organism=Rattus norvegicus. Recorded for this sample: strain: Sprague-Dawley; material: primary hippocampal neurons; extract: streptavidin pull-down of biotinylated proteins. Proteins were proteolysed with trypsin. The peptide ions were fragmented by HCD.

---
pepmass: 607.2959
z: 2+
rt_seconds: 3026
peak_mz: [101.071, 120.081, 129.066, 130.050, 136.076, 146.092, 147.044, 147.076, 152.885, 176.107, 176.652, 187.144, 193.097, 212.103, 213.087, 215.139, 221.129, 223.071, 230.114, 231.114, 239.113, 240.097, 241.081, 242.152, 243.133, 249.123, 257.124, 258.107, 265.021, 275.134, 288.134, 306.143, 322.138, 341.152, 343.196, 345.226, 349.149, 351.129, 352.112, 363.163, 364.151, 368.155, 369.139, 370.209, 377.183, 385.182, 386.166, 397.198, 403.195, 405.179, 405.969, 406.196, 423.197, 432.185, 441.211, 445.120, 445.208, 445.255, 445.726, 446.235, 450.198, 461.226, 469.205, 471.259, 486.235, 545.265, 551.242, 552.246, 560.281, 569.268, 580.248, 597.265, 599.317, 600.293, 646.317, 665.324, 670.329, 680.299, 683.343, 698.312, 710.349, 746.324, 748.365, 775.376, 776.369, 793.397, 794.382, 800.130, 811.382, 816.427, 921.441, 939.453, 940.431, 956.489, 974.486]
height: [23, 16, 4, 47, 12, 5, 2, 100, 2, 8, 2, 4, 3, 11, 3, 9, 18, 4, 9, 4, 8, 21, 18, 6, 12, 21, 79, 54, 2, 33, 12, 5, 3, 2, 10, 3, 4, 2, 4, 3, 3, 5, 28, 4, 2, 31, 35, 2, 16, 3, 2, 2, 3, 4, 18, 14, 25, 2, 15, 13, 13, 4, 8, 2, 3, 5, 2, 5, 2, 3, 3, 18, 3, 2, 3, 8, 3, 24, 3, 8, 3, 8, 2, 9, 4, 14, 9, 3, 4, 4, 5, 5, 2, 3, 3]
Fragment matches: 101.071 = immonium Q | 120.081 = immonium F | 129.066 = y1-H2O | 130.050 = y1-NH3 | 136.076 = immonium Y | 147.076 = y1 | 187.144 = internal TI-CO | 212.103 = internal QT-H2O | 215.139 = internal TI | 221.129 = a2 | 230.114 = internal QT | 231.114 = b2-H2O | 249.123 = b2 | 257.124 = y2-H2O | 258.107 = y2-NH3 | 275.134 = y2 | 288.134 = b3-H2O | 306.143 = b3 | 322.138 = internal TGY | 343.196 = internal QTI | 349.149 = internal GYQ | 370.209 = internal IQQ | 385.182 = y3-H2O | 386.166 = y3-NH3 | 403.195 = y3 | 441.211 = a4 | 450.198 = internal TGYQ | 469.205 = b4 | 569.268 = a5 | 597.265 = b5 | 599.317 = y5-H2O | 600.293 = y5-NH3 | 680.299 = b6-H2O | 698.312 = b6 | 921.441 = b8-H2O | 939.453 = b8
Proposed peptide: FTGYQTIQQQ [almost certain]
Modified residues: none
Elemental formula: C54H80N14O18
Monoisotopic mass: 1212.5775 Da
Error: -0.2 ppm
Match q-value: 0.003
Observed mass: 1212.577 Da
Termini: one end was not made by the enzyme